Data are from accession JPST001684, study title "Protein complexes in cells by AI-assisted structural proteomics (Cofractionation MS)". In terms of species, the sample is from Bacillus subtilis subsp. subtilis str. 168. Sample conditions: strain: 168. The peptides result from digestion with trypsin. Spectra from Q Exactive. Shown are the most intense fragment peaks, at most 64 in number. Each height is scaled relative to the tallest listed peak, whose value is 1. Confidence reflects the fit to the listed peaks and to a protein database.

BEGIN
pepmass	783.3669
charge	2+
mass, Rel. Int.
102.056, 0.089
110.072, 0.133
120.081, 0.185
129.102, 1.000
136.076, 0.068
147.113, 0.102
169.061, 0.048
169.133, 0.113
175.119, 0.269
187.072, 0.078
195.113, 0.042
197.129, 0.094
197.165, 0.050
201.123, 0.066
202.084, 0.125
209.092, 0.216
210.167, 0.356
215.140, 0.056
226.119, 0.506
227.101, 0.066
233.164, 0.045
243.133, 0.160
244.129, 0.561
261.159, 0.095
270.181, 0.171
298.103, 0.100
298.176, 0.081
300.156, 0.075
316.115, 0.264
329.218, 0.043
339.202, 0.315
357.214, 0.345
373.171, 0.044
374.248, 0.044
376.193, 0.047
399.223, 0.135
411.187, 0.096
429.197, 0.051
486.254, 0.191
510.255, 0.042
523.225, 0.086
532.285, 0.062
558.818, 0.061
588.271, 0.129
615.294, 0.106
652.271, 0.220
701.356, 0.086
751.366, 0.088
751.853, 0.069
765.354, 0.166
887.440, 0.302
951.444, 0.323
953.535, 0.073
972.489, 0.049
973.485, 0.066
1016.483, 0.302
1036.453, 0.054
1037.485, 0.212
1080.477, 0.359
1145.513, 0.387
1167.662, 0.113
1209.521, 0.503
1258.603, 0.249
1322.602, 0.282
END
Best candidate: DKLEEWIEM[+15.9949]SNR
ID confidence: 99%
PTMs: oxidation on M9
Molecular formula: C66H104N18O24S
Calculated mass: 1564.7192 Da
Intensity explained: 58%
Source protein: General stress protein 13 (yugI, P80870)
Residues: 113-124
Residues the ladder does not order: D1-K2, S10-N11
Assignments:
102.06,immonium E
175.12,y_1
202.08,int SN
215.14,int LE-CO
226.12,b_2-H2O
227.10,b_2-NH3
243.13,int LE
244.13,b_2
329.22,a_3
339.20,b_3-H2O
357.21,b_3
376.19,y_3
486.25,b_4
523.23,y_4
588.27,y_5-CH4SO
615.29,b_5
652.27,y_5
701.36,y_6-CH4SO
751.37,precursor-CH4SO^2+
765.35,y_6
887.44,y_7-CH4SO
951.44,y_7
1016.48,y_8-CH4SO
1080.48,y_8
1145.51,y_9-CH4SO
1209.52,y_9
1258.60,y_10-CH4SO
1322.60,y_10